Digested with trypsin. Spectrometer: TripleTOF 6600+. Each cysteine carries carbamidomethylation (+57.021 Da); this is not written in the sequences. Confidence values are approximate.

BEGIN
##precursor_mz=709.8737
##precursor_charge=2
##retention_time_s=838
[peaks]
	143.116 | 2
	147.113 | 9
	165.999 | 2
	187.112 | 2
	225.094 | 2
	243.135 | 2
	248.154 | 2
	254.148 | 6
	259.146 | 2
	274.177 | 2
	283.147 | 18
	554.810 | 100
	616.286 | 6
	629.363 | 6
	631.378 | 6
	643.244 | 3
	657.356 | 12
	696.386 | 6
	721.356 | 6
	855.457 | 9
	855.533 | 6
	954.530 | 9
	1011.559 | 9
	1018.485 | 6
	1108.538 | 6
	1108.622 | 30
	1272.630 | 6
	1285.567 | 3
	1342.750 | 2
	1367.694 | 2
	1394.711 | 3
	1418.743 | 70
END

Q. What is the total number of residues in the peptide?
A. The peptide is 13 residues long.

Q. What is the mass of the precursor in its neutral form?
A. 1417.733 Da, which is the difference m/z − 1.00728 multiplied by 2.

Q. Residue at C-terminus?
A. Lysine (K).

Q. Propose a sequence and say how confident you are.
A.
1) YFPGVSHQAALTK 0.99

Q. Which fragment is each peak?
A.
ion	m/z
y11++	554.810
precursor	1418.743
y11	1108.622
a2	283.147
y8	855.457
y1	147.113
y9	954.530
y10	1011.559
internal PGV	254.148
y6	631.378
b12	1272.630

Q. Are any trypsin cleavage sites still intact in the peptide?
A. No, none.